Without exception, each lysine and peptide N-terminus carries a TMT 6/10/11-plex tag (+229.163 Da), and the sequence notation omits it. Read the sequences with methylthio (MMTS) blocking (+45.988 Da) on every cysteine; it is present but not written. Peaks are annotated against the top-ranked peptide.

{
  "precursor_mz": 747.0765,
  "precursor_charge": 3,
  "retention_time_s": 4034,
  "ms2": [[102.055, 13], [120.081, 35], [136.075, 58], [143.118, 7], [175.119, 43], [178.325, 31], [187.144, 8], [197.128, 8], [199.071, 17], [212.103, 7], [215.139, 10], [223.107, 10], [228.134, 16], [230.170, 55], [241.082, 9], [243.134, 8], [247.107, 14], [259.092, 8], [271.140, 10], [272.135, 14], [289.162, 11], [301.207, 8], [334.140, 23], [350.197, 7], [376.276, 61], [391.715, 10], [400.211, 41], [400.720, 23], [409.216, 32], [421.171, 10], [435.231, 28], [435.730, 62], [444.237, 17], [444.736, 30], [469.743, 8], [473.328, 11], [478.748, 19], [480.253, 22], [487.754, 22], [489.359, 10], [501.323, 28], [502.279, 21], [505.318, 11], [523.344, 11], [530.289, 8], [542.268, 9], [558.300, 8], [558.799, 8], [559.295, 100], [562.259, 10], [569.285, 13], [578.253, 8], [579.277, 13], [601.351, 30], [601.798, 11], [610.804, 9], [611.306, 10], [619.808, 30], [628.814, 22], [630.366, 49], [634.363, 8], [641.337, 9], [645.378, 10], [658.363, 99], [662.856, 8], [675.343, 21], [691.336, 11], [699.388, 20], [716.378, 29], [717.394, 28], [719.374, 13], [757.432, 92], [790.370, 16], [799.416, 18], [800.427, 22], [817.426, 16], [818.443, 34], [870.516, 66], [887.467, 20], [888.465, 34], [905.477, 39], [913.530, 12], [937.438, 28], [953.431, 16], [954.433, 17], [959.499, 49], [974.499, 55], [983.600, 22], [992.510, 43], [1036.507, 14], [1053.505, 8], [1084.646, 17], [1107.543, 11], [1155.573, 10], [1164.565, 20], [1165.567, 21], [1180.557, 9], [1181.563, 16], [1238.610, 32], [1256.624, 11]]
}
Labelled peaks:
- 175.119: y1
- 289.162: y2
- 559.295: y5
- 658.363: y6
- 757.432: y7
- 870.516: y8
- 983.600: y9
- 1084.646: y10
- 301.207: b1
- 501.323: b3
- 630.366: b4
- 717.394: b5
- 818.443: b6
- 905.477: b7
- 992.510: b8
- 1155.573: b9
- 1256.624: b10
- 272.135: y2-NH3
- 542.268: y5-NH3
- 641.337: y6-NH3
- 699.388: b5-H2O
- 800.427: b6-H2O
- 887.467: b7-H2O
- 974.499: b8-H2O
- 1238.610: b10-H2O
- 473.328: a3
- 187.144: int(TL-CO)
- 197.128: int(TL-H2O)
- 215.139: int(TL)
- 243.134: int(IE)
- 271.140: int(VGN)
- 102.055: immonium E
- 136.075: immonium Y
- 230.170: intact tag
Ranking:
#1 ASIESTSSYTLLVVGNVNR (99%)
Modifications: only the fixed ones
Calculated mass: 2238.2059 Da
Mass error: +0.8 ppm
Backbone bonds with an ion: 15 of 18
Protein match: Titin (Ttn, A2ASS6)
Protein positions: 23694-23712
Protein's organism: Mus musculus
Observed mass: 2238.208 Da
Order not fixed by the main ion series: S2-I3, G15-V17

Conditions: The origin of the sample is Mus musculus. Sample conditions: strain: C57BL/6J; material: quadriceps muscle; extract: TiO2 phosphopeptide enrichment (acetyl-lysine flow-through); sex: male; mixed groups: young, aged, aged + Corylin, pooled reference. The sample was digested using trypsin. Acquisition was done on Orbitrap Fusion Lumos.